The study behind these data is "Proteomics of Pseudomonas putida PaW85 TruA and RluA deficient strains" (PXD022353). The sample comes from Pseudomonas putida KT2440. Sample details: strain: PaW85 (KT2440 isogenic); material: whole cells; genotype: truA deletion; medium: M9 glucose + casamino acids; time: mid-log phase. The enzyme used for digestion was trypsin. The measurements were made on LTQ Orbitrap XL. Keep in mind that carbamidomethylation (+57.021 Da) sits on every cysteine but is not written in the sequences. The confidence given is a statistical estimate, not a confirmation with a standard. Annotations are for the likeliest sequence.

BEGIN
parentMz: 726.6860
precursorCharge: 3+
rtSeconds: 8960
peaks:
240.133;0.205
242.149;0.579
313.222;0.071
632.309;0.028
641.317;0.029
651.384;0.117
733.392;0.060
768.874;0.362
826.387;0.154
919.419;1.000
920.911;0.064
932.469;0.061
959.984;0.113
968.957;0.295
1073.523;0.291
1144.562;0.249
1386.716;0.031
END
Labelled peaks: y5 (651.384); y9 (1073.523); y10 (1144.562); y11++ (641.317); y14++ (768.874); y15++ (826.387); y17++ (919.419); y18++ (968.957); b3 (242.149); y11-H2O++ (632.309)
Leading candidate: AGLVGEDGPTHAGSYDLSYLR (confidence 0.90)
Modifications: none
Elemental formula: C95H144N26O33
Precursor error: -1.3 ppm
Share of listed intensity explained: 84%
Cleavages seen: 8 of 20
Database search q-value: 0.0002
Protein match: 1-deoxy-D-xylulose-5-phosphate synthase (dxs, Q88QG7)
Position in protein: 428-448
Protein's organism: Pseudomonas putida